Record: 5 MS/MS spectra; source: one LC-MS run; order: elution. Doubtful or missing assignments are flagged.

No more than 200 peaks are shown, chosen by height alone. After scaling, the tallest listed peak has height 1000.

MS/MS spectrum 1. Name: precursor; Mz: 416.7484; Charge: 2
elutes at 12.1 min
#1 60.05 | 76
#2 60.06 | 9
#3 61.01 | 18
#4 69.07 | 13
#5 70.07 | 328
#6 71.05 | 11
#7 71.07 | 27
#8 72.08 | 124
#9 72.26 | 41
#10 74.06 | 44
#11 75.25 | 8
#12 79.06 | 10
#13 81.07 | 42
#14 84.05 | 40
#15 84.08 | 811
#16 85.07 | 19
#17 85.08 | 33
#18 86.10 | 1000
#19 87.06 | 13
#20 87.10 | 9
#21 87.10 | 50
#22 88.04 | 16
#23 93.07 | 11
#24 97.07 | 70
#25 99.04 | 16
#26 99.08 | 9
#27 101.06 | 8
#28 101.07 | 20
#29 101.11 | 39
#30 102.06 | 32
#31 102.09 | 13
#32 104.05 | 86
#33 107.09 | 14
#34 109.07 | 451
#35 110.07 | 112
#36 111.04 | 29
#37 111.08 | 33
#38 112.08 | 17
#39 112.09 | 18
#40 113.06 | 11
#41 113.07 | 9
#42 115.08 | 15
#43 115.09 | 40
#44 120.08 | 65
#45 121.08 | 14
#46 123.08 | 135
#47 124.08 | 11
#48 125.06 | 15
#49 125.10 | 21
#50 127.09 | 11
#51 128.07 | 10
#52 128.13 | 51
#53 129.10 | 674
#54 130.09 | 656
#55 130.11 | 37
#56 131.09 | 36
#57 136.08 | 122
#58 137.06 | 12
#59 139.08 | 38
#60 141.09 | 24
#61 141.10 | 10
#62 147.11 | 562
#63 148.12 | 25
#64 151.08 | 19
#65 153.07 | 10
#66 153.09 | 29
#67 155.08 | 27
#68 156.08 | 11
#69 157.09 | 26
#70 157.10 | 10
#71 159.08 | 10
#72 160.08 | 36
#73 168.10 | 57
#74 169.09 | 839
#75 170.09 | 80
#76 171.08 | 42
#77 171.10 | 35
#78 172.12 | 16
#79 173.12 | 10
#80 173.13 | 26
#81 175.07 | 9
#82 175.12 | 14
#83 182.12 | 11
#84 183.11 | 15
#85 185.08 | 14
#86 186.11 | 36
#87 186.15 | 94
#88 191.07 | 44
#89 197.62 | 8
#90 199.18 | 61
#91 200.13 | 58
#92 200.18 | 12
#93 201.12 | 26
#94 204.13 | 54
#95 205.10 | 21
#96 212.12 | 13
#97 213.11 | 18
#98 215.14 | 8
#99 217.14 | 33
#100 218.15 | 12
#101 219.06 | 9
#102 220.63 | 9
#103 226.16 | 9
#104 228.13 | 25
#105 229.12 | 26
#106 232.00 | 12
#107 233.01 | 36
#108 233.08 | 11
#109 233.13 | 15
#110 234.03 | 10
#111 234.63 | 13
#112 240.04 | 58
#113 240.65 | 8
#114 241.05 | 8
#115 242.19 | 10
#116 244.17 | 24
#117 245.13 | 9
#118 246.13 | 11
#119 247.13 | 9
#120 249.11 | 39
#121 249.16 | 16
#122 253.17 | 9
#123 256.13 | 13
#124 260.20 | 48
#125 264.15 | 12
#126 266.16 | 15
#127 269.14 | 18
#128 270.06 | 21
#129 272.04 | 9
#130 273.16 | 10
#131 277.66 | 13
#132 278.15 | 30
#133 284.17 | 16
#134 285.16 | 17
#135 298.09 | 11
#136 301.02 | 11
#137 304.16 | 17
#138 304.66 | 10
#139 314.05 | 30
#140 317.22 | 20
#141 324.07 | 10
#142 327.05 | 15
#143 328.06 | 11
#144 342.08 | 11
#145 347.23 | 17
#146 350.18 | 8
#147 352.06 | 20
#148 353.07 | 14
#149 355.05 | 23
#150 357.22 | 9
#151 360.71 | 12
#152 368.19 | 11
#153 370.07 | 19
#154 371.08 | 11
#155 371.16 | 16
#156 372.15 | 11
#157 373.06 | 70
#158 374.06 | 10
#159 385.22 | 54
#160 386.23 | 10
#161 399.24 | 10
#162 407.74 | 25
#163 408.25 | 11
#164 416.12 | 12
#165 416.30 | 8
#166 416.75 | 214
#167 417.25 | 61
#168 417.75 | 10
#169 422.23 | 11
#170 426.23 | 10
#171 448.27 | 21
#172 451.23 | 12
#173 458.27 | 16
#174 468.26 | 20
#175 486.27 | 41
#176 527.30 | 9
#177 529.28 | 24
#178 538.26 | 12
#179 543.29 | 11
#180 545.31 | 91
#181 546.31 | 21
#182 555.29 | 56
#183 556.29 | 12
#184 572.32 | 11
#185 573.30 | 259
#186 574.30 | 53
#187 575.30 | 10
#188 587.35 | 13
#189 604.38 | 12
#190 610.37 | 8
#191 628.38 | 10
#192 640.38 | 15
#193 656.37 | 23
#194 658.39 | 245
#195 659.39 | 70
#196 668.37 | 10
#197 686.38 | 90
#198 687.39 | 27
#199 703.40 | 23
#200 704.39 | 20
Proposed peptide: [Formyl]-SLRTSLK
Conf.: 0.80
Next best: other [0.20]
Observed mass: 831.482 Da
Ions assigned:
- 86.10: imm. L/I
- 84.08: imm. K-NH3
- 129.10: y1-H2O+
- 130.09: y1-NH3+
- 147.11: y1+
- 573.30: b5+
- 658.39: a6+
- 416.75: p++
- 545.31: a5+
- 686.38: b6+
- 60.05: imm. S
- 659.39: a6+ M+1
- 417.25: p++ M+1
- 555.29: b5-H2O+
- 385.22: b3+
- 574.30: b5+ M+1
- 87.10: imm. L/I M+1
- 260.20: y2+
- 74.06: imm. T
- 486.27: b4+
- 101.11: imm. K
- 130.11: y1-H2O+ M+1
- 131.09: y1-NH3+ M+1
- 85.08: imm. K-NH3 M+1
- 278.15: b5-H2O++
- 687.39: b6+ M+1
- 201.12: a2+
- 229.12: b2+
- 148.12: y1+ M+1
- 407.74: p-H2O++
- 448.27: y4+
- 546.31: a5+ M+1
- 468.26: b4-H2O+
- 112.09: imm. R-NH3
- 347.23: y3+
- 458.27: a4+
- 88.04: a1+
- 587.35: y5-NH3+
- 234.63: b4-H2O++
- 556.29: b5-H2O+ M+1
- 604.38: y5+
- 368.19: b3-NH3+
- 408.25: p-H2O++ M+1
- 242.19: y2-H2O+
- 668.37: b6-H2O+
- 575.30: b5+ M+2
- 357.22: a3+

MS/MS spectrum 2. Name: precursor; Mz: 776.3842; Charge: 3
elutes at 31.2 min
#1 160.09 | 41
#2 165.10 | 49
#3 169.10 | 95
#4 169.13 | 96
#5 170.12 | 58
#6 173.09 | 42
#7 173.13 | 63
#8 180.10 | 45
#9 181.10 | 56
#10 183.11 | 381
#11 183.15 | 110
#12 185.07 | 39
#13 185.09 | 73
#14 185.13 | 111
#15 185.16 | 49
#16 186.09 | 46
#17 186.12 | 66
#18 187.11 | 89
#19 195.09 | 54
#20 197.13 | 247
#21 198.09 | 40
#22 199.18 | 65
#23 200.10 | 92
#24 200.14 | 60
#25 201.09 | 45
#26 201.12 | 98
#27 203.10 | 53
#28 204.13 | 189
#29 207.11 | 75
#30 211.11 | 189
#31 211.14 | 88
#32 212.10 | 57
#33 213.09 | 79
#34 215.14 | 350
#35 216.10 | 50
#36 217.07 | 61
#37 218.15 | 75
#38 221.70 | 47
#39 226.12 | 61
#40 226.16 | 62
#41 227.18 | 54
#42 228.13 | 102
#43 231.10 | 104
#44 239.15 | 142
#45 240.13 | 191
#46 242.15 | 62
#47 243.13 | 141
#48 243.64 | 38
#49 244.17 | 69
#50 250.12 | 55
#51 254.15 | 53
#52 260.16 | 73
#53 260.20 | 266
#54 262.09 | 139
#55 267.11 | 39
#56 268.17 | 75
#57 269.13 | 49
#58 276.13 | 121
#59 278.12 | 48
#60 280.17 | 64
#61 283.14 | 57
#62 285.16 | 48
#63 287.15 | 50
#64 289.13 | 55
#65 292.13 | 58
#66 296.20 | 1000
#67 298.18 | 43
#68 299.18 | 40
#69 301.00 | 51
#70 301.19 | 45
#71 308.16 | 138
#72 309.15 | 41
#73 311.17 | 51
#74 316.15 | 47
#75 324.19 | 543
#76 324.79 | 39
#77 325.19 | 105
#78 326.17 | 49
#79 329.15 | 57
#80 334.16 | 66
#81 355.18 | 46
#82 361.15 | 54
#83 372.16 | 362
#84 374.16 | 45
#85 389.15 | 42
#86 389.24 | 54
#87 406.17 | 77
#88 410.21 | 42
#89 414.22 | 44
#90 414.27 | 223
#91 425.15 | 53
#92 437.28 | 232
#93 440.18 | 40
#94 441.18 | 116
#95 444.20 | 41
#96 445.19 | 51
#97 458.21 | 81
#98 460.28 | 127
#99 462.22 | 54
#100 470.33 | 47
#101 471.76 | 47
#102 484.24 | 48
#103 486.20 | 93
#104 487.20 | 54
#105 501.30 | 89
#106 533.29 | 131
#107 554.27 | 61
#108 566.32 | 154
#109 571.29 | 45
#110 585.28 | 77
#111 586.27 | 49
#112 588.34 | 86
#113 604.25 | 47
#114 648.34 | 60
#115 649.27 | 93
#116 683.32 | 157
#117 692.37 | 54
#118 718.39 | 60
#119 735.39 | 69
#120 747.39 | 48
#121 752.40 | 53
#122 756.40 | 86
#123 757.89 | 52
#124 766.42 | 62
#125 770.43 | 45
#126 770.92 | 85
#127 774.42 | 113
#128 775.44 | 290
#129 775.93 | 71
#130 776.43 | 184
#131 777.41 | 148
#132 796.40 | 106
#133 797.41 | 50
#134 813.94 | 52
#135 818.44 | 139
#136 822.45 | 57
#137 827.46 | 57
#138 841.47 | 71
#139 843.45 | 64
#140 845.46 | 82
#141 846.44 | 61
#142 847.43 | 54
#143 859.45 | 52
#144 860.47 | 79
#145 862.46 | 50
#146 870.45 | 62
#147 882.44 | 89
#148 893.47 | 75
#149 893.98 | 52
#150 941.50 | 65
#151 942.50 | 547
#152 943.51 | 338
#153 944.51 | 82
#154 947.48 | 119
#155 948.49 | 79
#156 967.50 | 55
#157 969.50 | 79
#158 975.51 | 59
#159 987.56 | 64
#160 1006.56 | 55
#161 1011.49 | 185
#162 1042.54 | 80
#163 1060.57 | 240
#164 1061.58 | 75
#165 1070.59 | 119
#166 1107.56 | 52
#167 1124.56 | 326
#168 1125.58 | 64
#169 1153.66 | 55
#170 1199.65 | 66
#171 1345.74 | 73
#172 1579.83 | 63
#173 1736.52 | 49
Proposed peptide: ELM[Oxidation]NYQWFQKPAWQAEIK selected as M+1
Conf.: 0.90
Elemental formula: C109H156N26O29S; Protein match: Type 2 DNA topoisomerase 6 subunit A (top6A, A0A0K2GCU4); Location: 312-329; Observed mass: 2326.131 Da (M+1 peak)
Ions assigned:
- 942.50: y8+
- 372.16: b3-H2O+
- 215.14: a2+
- 943.51: y8+ M+1
- 260.20: y2+
- 243.13: b2+
- 460.28: y4+
- 1070.59: y9+
- 774.42: y6+
- 486.20: b4-H2O+
- 649.27: b5-H2O+
- 588.34: y5+
- 944.51: y8+ M+2
- 845.46: y7+
- 406.17: internal-NYQ
- 1345.74: y11+
- 554.27: internal-PAWQA
- 329.15: internal-QAE
- 389.24: y3+
- 462.22: internal-QWF
- 425.15: internal-M[Oxidation]NY
- 757.89: y12-NH3++
- 326.17: b3-CH4SO+
- 471.76: y8++
- 355.18: internal-PAW
- 414.22: y7-H2O++

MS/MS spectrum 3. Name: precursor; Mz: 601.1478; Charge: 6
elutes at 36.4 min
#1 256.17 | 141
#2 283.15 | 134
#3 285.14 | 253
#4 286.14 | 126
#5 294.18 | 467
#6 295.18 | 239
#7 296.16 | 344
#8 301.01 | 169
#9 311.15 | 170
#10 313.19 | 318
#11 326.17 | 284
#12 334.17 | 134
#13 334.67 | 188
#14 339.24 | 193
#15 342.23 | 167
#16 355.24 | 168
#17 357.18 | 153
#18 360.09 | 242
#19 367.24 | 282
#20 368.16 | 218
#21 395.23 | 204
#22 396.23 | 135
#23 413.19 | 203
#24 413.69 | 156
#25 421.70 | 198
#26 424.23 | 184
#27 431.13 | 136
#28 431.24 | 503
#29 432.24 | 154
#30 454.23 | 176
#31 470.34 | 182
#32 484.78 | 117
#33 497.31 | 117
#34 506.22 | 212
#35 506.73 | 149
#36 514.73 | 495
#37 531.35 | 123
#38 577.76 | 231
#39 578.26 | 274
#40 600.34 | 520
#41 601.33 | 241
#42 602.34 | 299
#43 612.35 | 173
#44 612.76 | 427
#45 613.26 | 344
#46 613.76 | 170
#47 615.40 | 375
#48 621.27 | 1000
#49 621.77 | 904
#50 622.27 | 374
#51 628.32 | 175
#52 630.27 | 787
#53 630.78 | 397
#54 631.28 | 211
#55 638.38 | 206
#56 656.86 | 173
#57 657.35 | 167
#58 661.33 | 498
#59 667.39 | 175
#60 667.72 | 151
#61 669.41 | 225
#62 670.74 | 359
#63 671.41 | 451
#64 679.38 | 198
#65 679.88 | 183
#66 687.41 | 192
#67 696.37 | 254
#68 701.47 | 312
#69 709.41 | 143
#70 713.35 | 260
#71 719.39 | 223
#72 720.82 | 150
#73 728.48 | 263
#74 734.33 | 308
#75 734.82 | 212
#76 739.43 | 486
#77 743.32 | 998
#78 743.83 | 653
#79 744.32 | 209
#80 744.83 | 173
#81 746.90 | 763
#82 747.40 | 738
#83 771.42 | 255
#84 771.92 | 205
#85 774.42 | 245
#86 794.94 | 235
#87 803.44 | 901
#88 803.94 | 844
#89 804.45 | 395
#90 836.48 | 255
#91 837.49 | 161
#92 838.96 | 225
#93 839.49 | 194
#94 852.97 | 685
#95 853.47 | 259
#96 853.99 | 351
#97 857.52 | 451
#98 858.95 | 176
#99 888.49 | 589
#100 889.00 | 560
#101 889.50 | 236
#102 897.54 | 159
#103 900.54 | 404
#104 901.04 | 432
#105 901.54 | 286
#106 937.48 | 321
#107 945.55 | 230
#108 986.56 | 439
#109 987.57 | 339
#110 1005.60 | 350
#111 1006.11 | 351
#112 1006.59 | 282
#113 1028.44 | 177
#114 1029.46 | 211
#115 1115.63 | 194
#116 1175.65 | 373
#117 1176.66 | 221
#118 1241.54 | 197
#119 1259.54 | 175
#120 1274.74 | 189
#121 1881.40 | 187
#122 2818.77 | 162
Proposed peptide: QYRQHEADSGSPEVQIAVLTNRIAYLTEHFK selected as M+1
Conf.: 0.98
Elemental formula: C159H246N46O50; Protein match: Small ribosomal subunit protein uS15 (rpsO, A0A0K2GIR7); Location: 14-44; Observed mass: 3600.843 Da (M+1 peak)
Ions assigned:
- 621.27: b11-H2O++
- 743.32: b13++
- 621.77: b11-H2O++ M+1
- 803.44: y13++
- 803.94: y13++ M+1
- 630.27: b11++
- 746.90: y12++
- 747.40: y12++ M+1
- 852.97: y14++
- 743.83: b13++ M+1
- 888.49: y15++
- 889.00: y15++ M+1
- 431.24: y3+
- 661.33: y5+
- 514.73: b8++
- 294.18: y2+
- 804.45: y13++ M+2
- 622.27: b11-H2O++ M+2
- 937.48: y7+
- 313.19: internal-QIA
- 734.33: b13-H2O++
- 326.17: internal-PEV
- 578.26: b10-NH3++
- 713.35: b5+
- 853.47: y14++ M+1
- 696.37: y11++
- 285.14: internal-HF
- 774.42: y6+
- 889.50: y15++ M+2
- 794.94: y13-NH3++
- 577.76: b10-H2O++
- 368.16: internal-TEH
- 734.82: b13-NH3++
- 506.22: b8-NH3++
- 744.32: b13++ M+2
- 413.19: b6-NH3++
- 421.70: b6++
- 1241.54: b11-H2O+
- 1028.44: b8+
- 454.23: internal-PEVQ
- 1259.54: b11+
- 744.83: b13++ M+3
- 432.24: y3+ M+1
- 357.18: b5++
- 506.73: b8-NH3++ M+1

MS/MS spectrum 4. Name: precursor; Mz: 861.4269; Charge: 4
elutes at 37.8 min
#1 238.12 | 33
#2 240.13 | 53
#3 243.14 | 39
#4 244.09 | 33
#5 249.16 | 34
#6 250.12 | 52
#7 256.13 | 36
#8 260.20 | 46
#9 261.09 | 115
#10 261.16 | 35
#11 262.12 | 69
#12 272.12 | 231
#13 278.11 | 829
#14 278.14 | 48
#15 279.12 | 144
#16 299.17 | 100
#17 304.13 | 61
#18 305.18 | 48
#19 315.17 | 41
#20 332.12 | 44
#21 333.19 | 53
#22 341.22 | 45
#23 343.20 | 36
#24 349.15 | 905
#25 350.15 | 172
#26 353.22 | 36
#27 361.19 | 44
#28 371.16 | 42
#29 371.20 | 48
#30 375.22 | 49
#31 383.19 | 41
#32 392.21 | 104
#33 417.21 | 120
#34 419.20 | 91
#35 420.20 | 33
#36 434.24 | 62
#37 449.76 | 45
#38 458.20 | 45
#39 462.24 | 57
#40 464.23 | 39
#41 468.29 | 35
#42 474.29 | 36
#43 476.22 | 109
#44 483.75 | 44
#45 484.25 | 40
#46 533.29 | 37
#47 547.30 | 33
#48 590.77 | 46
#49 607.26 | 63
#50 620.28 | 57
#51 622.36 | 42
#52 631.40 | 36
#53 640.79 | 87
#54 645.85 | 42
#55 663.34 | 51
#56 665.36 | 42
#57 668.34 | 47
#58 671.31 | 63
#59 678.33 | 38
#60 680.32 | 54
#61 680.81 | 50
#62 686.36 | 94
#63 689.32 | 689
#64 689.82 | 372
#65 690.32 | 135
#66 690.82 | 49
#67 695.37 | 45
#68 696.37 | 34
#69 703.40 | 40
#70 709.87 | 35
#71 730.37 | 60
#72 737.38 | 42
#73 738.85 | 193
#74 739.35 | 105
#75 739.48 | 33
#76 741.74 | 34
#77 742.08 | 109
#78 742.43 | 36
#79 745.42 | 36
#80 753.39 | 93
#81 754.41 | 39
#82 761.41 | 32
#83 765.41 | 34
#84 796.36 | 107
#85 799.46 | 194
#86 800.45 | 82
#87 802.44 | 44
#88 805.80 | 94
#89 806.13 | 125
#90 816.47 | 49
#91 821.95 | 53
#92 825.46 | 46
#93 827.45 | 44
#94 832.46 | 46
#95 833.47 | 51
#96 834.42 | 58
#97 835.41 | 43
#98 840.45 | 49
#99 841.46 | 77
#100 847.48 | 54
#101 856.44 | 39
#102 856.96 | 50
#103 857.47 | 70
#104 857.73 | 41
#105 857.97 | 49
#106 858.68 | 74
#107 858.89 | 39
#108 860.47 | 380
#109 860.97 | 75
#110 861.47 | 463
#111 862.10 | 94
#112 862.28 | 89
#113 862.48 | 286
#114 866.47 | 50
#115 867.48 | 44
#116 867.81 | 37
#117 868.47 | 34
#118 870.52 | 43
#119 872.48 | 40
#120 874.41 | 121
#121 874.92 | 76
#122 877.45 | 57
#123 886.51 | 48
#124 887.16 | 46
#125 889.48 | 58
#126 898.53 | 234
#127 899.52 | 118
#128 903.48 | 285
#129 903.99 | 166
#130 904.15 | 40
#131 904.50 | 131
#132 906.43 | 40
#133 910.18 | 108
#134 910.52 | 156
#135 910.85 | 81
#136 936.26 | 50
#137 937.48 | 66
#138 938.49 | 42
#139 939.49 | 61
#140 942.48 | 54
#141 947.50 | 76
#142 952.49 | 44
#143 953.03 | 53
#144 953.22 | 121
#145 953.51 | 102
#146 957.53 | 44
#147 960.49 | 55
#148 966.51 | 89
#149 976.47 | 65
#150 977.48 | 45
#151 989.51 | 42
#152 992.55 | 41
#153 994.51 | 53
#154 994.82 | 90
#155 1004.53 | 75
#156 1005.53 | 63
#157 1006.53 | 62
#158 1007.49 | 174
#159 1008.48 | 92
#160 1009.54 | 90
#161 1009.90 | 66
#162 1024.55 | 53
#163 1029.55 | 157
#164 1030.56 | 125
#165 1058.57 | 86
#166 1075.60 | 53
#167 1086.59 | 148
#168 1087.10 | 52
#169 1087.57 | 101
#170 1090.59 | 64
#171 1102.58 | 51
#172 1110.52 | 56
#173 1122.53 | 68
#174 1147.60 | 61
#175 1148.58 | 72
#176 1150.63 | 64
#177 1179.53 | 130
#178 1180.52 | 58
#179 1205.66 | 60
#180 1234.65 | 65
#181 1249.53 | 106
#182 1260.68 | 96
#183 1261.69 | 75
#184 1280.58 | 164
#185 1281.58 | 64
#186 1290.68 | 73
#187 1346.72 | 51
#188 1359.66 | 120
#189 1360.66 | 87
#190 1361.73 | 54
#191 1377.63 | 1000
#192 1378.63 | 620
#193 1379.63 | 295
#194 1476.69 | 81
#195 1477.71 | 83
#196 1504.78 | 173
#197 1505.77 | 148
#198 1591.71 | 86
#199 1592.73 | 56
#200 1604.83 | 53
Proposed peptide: YNALPTLRSMLVMGFGVDVPTGDTNERDSTGK selected as M+1
Conf.: 0.99
Elemental formula: C147H237N41O50S2; Protein match: Transporter (NITMOv2_1616, A0A0K2GAS0); Location: 155-186; Observed mass: 3441.678 Da (M+1 peak)
Ions assigned:
- 1377.63: y13+
- 349.15: b3+
- 278.11: b2+
- 689.32: y13++
- 1378.63: y13+ M+1
- 689.82: y13++ M+1
- 1379.63: y13+ M+2
- 272.12: internal-GVD
- 738.85: y14++
- 1007.49: y9+
- 350.15: b3+ M+1
- 1280.58: y12+
- 279.12: b2+ M+1
- 690.32: y13++ M+2
- 1179.53: y11+
- 874.41: y17++
- 261.09: b2-NH3+
- 796.36: y15++
- 739.35: y14++ M+1
- 392.21: y4+
- 299.17: internal-NAL
- 1260.68: b11+
- 686.36: internal-PTLRSM
- 1008.48: y9+ M+1
- 419.20: internal-FGVD
- 640.79: y12++
- 1591.71: y15+
- 1476.69: y14+
- 874.92: y17++ M+1
- 1261.69: b11+ M+1
- 262.12: internal-GFG
- 1281.58: y12+ M+1
- 434.24: a4+
- 1147.60: b10+
- 462.24: b4+
- 680.32: y13-H2O++
- 250.12: a2+
- 663.34: y6+
- 680.81: y13-NH3++
- 690.82: y13++ M+3
- 305.18: y3+
- 332.12: b3-NH3+
- 361.19: internal-GFGV
- 737.38: b13-NH3++
- 371.16: internal-PTGD
- 906.43: y8+
- 256.13: internal-PTG
- 468.29: internal-PTLR
- 765.41: b14-H2O++
- 420.20: internal-FGVD M+1
- 238.12: internal-PTG-H2O
- 244.09: internal-NE

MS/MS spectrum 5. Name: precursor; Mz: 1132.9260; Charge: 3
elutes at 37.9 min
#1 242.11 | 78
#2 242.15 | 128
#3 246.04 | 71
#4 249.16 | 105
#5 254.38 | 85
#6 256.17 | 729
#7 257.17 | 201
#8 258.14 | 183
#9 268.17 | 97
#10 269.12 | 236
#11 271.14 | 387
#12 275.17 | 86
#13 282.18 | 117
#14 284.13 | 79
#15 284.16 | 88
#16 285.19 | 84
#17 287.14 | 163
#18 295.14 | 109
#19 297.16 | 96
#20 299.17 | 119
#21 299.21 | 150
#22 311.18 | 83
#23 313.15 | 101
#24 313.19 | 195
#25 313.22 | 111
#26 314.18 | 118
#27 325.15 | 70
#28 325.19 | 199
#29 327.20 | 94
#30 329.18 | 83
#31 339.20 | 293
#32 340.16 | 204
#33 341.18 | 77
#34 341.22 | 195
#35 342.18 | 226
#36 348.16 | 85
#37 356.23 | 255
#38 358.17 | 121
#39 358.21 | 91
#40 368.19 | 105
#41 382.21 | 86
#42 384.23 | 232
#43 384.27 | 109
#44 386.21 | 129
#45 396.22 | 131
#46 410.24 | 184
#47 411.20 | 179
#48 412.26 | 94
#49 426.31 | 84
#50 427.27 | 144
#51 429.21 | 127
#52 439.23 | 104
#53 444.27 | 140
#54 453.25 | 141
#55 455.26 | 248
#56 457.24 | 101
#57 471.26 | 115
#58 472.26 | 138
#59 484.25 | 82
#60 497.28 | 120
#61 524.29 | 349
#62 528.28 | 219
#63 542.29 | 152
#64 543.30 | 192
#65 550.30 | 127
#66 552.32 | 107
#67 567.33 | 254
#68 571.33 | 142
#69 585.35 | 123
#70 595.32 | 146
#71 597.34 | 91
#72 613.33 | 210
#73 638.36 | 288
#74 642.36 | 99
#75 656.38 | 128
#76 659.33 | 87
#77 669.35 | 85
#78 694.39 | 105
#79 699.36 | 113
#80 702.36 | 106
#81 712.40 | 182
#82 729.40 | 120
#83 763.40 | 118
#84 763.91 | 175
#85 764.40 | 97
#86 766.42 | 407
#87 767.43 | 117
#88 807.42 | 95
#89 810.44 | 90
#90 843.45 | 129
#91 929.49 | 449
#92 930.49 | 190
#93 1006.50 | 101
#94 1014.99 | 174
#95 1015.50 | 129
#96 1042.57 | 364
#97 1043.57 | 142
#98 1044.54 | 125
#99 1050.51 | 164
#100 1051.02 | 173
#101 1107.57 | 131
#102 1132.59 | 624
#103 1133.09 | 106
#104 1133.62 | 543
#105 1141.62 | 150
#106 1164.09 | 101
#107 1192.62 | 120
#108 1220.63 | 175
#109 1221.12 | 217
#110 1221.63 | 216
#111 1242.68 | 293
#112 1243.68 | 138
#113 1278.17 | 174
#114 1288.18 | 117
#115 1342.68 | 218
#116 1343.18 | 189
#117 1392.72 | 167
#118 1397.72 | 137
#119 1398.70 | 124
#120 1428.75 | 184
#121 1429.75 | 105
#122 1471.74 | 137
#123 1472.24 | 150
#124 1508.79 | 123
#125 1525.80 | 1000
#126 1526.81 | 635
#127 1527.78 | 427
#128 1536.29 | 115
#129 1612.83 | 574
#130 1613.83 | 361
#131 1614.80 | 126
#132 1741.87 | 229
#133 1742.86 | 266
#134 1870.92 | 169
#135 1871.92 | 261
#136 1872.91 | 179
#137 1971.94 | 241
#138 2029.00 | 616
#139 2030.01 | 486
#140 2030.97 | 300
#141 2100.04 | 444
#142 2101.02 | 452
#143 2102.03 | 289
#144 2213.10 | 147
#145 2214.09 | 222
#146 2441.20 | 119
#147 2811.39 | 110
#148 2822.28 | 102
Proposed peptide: ALAAGASAVMLGGLLAGTEESPGETVLYQARTYK selected as M+1
Conf.: 0.99
Elemental formula: C149H243N39O49S; Protein match: Inosine-5'-monophosphate dehydrogenase (guaB, A0A0K2G9X3); Location: 349-382; Observed mass: 3395.756 Da (M+1 peak)
Ions assigned:
- 1525.80: y13+
- 256.17: b3+
- 1526.81: y13+ M+1
- 1132.59: p+++
- 2029.00: y18+
- 1612.83: y14+
- 2030.01: y18+ M+1
- 929.49: y7+
- 2100.04: y19+
- 766.42: y6+
- 271.14: internal-AAGA
- 1042.57: y8+
- 1613.83: y14+ M+1
- 524.29: b7-H2O+
- 1242.68: y10+
- 638.36: y5+
- 1742.86: y15+ M+1
- 1871.92: b21+ M+1
- 356.23: a5+
- 567.33: y4+
- 455.26: b6+
- 1971.94: y17+
- 384.23: b5+
- 1741.87: y15+
- 2214.09: y20+ M+1
- 1342.68: y25++
- 613.33: b8+
- 257.17: b3+ M+1
- 341.22: internal-LGGL
- 313.19: internal-LAAG
- 930.49: y7+ M+1
- 1343.18: y25++ M+1
- 1428.75: y12+
- 258.14: internal-SAV
- 712.40: b9+
- 1872.91: b21+ M+2
- 1220.63: y23++
- 1014.99: y18++
- 1051.02: y19++ M+1
- 1870.92: b21+
- 1050.51: y19++
- 287.14: internal-AGAS
- 542.29: b7+
- 1141.62: y9+
- 299.21: a4+
- 2213.10: y20+
- 595.32: b8-H2O+
- 427.27: a6+
- 571.33: y9++
- 1043.57: y8+ M+1
- 1243.68: y10+ M+1
- 843.45: b10+
- 242.15: internal-LAG
- 550.30: y4-NH3+
- 1508.79: y13-NH3+
- 763.40: y13++
- 767.43: y6+ M+1
- 2811.39: b30-H2O+
- 694.39: b9-H2O+
- 1429.75: y12+ M+1
- 1006.50: y18-NH3++
- 327.20: b4+
- 284.16: y4++
- 311.18: y5-NH3++
- 329.18: internal-ASAV
- 242.11: internal-SPG

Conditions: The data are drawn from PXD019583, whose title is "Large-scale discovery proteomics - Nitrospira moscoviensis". The analysed material came from Nitrospira moscoviensis. Conditions of this sample: strain: M-1; genome: NZ_CP011801.1; material: cells; medium: NOB mineral salts medium with nitrite; setting: membrane bioreactor, steady state; extract: membrane protein fraction (DDM solubilised). Proteins were cut into peptides with trypsin. The peptides were measured on Q Exactive.